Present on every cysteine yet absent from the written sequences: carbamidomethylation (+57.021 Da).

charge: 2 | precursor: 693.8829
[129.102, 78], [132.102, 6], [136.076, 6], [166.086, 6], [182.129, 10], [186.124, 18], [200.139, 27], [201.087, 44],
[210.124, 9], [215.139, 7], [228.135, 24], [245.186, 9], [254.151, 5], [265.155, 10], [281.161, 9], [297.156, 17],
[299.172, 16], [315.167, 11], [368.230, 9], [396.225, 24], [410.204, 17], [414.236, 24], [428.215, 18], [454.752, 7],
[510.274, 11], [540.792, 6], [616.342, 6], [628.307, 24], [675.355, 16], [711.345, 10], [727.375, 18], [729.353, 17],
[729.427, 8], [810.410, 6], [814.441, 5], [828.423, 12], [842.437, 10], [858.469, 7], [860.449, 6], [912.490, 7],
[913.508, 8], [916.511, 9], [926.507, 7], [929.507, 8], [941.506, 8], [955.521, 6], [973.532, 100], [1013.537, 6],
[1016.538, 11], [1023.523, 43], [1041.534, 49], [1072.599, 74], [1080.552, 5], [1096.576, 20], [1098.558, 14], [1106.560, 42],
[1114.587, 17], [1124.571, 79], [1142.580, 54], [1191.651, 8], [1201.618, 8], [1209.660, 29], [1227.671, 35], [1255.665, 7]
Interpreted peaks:
- 132.102: y1+ +L
- 245.186: y2+ +I
- 916.511: y8+
- 973.532: y9+ +G
- 1072.599: y10+ +V
- 315.167: b3+ +EGK
- 414.236: b4+ +V
- 926.507: b9+
- 1041.534: b10+ +D
- 1142.580: b11+ +T
- 1255.665: b12+ +I
- 955.521: y9-H2O+
- 297.156: b3-H2O+
- 396.225: b4-H2O+
- 454.752: b9-H2O++
- 1023.523: b10-H2O+
- 1124.571: b11-H2O+
- 1013.537: a10+
- 1114.587: a11+
- 1227.671: a12+
- 186.124: internal GK
- 215.139: internal TI
Sequence: EGKVGGRLEDTIL, probability 0.99
PTMs: none; Bond coverage: 7 of 12; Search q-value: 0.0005; Protein: T-complex protein 1 subunit epsilon (cct-5, P47209); Position in protein: 211-223; Species: Caenorhabditis elegans; Peptide ends: one end was not made by the enzyme

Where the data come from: The analysed material came from Caenorhabditis elegans. Sample details: strain: syp-4::ha(ie29); gfp::cosa-1(meIs8); genotype: HA-tagged SYP-4, GFP-tagged COSA-1; material: meiotic nuclei from germline; time: young adult (48 hours after L1); medium: peptone-enriched nematode growth medium with E. coli OP50; treatment: bait: anti-HA antibody (SYP-4::HA); extract: anti-HA immunoprecipitation, in-gel digestion. The protein sample was treated with chymotrypsin for digestion.